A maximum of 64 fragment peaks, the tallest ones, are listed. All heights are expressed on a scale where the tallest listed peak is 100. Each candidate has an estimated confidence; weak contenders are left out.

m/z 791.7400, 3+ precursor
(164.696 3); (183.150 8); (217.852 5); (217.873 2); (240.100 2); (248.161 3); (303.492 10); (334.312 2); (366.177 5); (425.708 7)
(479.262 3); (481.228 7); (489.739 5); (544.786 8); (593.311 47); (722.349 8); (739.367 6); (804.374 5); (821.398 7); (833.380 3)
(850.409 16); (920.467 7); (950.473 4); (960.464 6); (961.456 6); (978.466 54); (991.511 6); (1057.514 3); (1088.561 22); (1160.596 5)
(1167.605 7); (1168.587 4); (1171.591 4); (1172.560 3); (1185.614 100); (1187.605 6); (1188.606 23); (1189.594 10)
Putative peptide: VEHLNEQQPLPPAVQTNETTK
Reliability: confident, 99%
Chemical formula: C102H165N29O36
Calculated mass: 2372.1972 Da
Precursor mass error: +0.4 ppm
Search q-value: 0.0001
Neutral mass: 2372.198 Da
Assignments:
| m/z | ion |
|---|---|
| 248.161 | y_2+ |
| 366.177 | b_3+ |
| 425.708 | b_7++ |
| 479.262 | b_4+ |
| 481.228 | b_8-NH3++ |
| 489.739 | b_8++ |
| 544.786 | y_10++ |
| 593.311 | b_5+ |
| 722.349 | b_6+ |
| 804.374 | y_7-NH3+ |
| 821.398 | y_7+ |
| 833.380 | b_7-NH3+ |
| 850.409 | b_7+ |
| 920.467 | y_8+ |
| 950.473 | a_8+ |
| 960.464 | b_8-H2O+ |
| 978.466 | b_8+ |
| 991.511 | y_9+ |
| 1057.514 | b_9-H2O+ |
| 1088.561 | y_10+ |
| 1167.605 | y_11-H2O+ |
| 1168.587 | y_11-NH3+ |
| 1185.614 | y_11+ |
| 1188.606 | b_10+ |

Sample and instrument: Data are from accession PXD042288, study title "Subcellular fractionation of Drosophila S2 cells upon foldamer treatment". The sample analysed here came from Drosophila melanogaster. Experimental condition: material: cultured cells; medium: Schneider's Drosophila medium; time: 48 h. Peptides were produced with trypsin as the protease. The mass spectrometer used was Q Exactive HF, with HCD as the fragmentation method.